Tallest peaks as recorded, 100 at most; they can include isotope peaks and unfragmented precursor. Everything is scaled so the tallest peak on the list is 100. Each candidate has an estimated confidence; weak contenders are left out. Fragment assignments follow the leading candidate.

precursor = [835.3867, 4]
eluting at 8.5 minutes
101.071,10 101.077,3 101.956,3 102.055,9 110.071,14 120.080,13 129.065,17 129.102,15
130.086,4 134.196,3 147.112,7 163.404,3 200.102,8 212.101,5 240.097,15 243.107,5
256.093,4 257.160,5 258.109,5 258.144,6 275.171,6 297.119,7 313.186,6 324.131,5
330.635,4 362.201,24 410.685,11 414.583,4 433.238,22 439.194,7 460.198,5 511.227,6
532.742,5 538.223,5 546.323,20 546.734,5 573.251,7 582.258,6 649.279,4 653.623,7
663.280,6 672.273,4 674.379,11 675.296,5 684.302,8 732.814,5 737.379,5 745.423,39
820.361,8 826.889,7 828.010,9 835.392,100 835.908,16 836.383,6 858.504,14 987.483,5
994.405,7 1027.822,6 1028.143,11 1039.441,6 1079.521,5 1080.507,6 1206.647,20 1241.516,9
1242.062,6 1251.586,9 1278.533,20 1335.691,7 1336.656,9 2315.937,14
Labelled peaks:
y1 +K: 147.112
y2 +Q: 275.171
y3 +S: 362.201
y4 +A: 433.238
y5 +L: 546.323
y6 +Q: 674.379
y7 +A: 745.423
y8 +I: 858.504
y11 +SNF: 1206.647
y12 +E: 1335.691
y20(2+): 1079.521
y30(3+): 1027.822
b2 +EQ: 258.109
b10: 1039.441
b14(2+): 684.302
y1-18: 129.102
y1-17: 130.086
y2-18: 257.160
y2-17: 258.144
y25-18(2+): 1242.062
b2-18: 240.097
b3-18: 297.119
b7-18: 820.361
b7-18(2+): 410.685
b8-18(2+): 439.194
b10-18(2+): 511.227
b11-18(2+): 546.734
b12-18(2+): 582.258
b13-18: 1278.533
b14-18(2+): 675.296
b15-17(2+): 732.814
b23-18: 2315.937
a1: 102.055
p(4+): 835.392
int. GA: 129.065
int. QA: 200.102
int. NQ: 243.107
int. IAQ: 313.186
int. EHG: 324.131
Imm-Q: 101.071
Imm-H: 110.071
Imm-F: 120.080
Top hit: EQGKEEHGSGAADANQAEGHESNFIAQLASQK (90%)
Modified residues: none
Intensity explained: 76%
Cleavages seen: 14 of 31
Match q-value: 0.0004
Residues whose order the peaks leave open: E1-Q2, G3-G10, D13-A14, N15-H20, S22-F24

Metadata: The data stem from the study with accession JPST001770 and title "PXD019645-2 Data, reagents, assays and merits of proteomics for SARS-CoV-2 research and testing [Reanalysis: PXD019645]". The digestion used trypsin. The data come from Orbitrap Fusion Lumos.